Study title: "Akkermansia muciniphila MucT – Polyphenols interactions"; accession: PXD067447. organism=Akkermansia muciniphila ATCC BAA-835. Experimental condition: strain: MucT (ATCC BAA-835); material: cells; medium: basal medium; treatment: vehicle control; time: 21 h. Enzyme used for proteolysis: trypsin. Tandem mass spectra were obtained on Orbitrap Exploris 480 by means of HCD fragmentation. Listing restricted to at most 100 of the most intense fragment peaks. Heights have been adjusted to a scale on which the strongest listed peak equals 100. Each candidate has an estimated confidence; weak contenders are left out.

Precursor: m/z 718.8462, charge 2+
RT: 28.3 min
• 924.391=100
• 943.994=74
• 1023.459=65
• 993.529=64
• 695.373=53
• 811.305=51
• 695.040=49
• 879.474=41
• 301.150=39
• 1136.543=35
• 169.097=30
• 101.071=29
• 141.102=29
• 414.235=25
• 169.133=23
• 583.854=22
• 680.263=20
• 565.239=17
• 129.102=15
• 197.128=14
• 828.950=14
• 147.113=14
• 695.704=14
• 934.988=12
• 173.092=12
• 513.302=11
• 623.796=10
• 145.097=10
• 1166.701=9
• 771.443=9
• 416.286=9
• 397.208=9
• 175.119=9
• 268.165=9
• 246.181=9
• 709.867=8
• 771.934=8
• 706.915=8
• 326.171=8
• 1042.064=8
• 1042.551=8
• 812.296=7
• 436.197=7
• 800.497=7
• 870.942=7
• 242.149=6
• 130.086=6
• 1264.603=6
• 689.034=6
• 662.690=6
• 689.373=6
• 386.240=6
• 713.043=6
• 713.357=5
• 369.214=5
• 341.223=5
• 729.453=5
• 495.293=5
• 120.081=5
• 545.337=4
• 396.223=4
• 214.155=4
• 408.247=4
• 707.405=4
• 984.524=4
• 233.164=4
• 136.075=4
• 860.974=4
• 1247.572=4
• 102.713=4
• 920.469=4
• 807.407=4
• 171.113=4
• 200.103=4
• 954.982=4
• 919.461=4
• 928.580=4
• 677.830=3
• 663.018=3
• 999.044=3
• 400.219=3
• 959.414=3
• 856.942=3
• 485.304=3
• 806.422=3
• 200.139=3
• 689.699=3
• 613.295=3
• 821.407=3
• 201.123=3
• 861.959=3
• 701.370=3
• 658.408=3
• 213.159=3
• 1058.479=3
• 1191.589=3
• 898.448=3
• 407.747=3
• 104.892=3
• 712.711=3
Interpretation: TAQLVIMDESACR
Estimated confidence: secure
Mods: none | Theoretical neutral mass: 1435.6799 Da | Error: -1.5 ppm | Share of listed intensity explained: 38% | Protein: Lipoprotein (Amuc_0074, B2ULD0) | Location: 71-83
Matched peaks: 101.071 -> Q immonium | 145.097 -> a(2) | 173.092 -> b(2) | 175.119 -> y(1) | 301.150 -> b(3) | 386.240 -> a(4) | 396.223 -> b(4)-H2O | 397.208 -> b(4)-NH3 | 414.235 -> b(4) | 436.197 -> y(4) | 495.293 -> b(5)-H2O | 513.302 -> b(5) | 565.239 -> y(5) | 623.796 -> y(11)-H2O^2 | 680.263 -> y(6) | 811.305 -> y(7) | 924.391 -> y(8) | 1023.459 -> y(9) | 1136.543 -> y(10) | 1247.572 -> y(11)-NH3 | 1264.603 -> y(11)
Likely also present: APVETDEQRAEKAALEGLVK, charge 3, m/z 718.72; its peaks: 147.113 -> y(1) | 169.097 -> b(2) | 246.181 -> y(2) | 268.165 -> b(3) | 416.286 -> y(4) | 658.408 -> y(6) | 729.453 -> y(7) | 928.580 -> y(9)